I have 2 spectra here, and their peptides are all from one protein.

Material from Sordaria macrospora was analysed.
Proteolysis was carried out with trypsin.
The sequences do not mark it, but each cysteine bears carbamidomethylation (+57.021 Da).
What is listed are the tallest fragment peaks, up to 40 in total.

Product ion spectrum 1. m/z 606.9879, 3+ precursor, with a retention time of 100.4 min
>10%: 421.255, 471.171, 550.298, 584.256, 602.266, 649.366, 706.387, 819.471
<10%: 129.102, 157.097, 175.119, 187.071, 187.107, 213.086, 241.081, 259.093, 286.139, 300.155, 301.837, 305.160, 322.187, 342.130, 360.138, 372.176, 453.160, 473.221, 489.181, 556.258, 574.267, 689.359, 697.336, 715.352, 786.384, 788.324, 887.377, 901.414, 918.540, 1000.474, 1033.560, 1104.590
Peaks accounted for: y1 = 175.12 | y2 = 322.19 | y3 = 421.26 | y4 = 550.30 | y5 = 649.37 | y6 = 706.39 | y7 = 819.47 | y8 = 918.54 | y9 = 1033.56 | b3 = 360.14 | b4 = 489.18 | b5 = 602.27 | b6 = 715.35 | b7 = 786.38 | b8 = 901.41 | b9 = 1000.47 | y2-NH3 = 305.16 | y6-NH3 = 689.36 | b2-H2O = 213.09 | b3-H2O = 342.13 | b4-H2O = 471.17 | b5-H2O = 584.26 | b6-H2O = 697.34 | a5 = 574.27 | int. GV-CO = 129.10 | int. GV = 157.10 | int. AD = 187.07 | int. EE-H2O = 241.08 | int. EE = 259.09 | int. ADV = 286.14 | int. IAD = 300.16 | int. EEI = 372.18 | int. TEEI = 473.22
Candidate sequences:
  ETEEIIADVLGVEVFR - firm, 99%

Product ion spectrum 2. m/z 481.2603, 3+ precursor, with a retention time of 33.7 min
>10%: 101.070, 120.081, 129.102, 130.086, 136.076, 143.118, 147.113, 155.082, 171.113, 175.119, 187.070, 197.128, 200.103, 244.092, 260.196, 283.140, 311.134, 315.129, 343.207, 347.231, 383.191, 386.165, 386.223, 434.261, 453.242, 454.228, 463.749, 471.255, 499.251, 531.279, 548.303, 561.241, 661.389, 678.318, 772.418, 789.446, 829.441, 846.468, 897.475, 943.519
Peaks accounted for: y1 = 147.11 | y2 = 260.20 | y3 = 347.23 | y4 = 434.26 | y5 = 548.30 | y6 = 661.39 | y7 = 789.45 | y8 = 846.47 | y9 = 943.52 | b2 = 171.11 | b6 = 499.25 | y1-H2O = 129.10 | y1-NH3 = 130.09 | y5-NH3 = 531.28 | y7-NH3 = 772.42 | y7-H2O++ = 386.22 | y8-NH3 = 829.44 | y9-NH3++ = 463.75 | a2 = 143.12 | a6 = 471.26 | int. PG = 155.08 | int. GE = 187.07 | int. GAA = 200.10 | int. GEG = 244.09 | int. PGQ = 283.14 | int. GEGA = 315.13 | imm(Q) = 101.07
Candidate sequences:
  LGEGAAPGQINSSLK - firm, 99%

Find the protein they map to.
Eukaryotic translation initiation factor 6 (spd3, A0A8S8ZJT0).

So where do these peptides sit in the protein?
ETEEIIADVLGVEVFR (124-139), LGEGAAPGQINSSLK (224-238).

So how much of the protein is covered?
That is 31 of 246 residues, so 13%.